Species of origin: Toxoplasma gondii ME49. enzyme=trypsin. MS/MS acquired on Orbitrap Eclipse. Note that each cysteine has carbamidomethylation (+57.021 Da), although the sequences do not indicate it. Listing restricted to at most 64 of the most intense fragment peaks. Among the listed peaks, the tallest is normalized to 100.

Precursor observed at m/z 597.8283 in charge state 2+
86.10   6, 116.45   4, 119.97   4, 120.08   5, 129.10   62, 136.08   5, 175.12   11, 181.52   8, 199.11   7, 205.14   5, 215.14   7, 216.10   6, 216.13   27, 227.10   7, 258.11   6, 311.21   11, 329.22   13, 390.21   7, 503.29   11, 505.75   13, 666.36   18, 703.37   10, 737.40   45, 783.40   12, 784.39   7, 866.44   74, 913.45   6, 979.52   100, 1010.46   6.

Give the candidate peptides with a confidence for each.
SKLEAYISQR
Probability: 99%

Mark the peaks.
175.12: y1 | 390.21: y3 | 503.29: y4 | 666.36: y5 | 737.40: y6 | 866.44: y7 | 979.52: y8 | 216.13: b2 | 329.22: b3 | 199.11: b2-17 | 311.21: b3-18 | 86.10: Imm-L/I | 136.08: Imm-Y

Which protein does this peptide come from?
Rhoptry neck protein 2 (RON2, B6KV60), residues 666 to 675.